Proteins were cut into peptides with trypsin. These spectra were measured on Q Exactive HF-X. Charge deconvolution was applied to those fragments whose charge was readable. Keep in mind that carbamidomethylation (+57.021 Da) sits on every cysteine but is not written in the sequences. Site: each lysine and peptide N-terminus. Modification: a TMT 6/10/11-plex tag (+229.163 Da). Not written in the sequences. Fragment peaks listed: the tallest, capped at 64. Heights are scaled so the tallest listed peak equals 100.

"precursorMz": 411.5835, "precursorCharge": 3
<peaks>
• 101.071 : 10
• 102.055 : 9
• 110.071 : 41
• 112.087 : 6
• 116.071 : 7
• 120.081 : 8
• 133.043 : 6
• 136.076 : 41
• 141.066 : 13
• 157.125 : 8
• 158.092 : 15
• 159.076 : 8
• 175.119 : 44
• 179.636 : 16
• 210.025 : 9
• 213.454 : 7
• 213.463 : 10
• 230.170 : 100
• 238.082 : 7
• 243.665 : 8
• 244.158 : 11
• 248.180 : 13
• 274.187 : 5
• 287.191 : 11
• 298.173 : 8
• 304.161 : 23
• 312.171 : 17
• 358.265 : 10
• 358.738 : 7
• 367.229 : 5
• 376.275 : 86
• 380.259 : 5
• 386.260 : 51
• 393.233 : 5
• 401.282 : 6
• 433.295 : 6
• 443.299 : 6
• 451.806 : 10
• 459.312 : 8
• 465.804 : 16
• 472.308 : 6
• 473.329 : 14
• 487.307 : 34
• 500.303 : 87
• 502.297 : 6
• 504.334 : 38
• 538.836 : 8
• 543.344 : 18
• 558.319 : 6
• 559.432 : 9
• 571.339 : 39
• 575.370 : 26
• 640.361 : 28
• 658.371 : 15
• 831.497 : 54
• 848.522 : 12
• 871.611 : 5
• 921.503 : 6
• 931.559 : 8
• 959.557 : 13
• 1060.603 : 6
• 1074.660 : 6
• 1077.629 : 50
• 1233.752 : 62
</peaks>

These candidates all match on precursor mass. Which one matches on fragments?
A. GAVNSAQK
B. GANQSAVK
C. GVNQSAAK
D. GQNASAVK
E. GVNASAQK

E

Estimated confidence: firm
Fragment matches:
ion	m/z
cleaved tag	230.17
b3	500.30
y1	376.28
b2	386.26
b4	571.34
y2	504.33
y2-17	487.31
b5-18	640.36
y3	575.37
a4	543.34
b5	658.37
b1	287.19
y2-17(2+)	244.16
immonium Q	101.07
a2	358.27
a3	472.31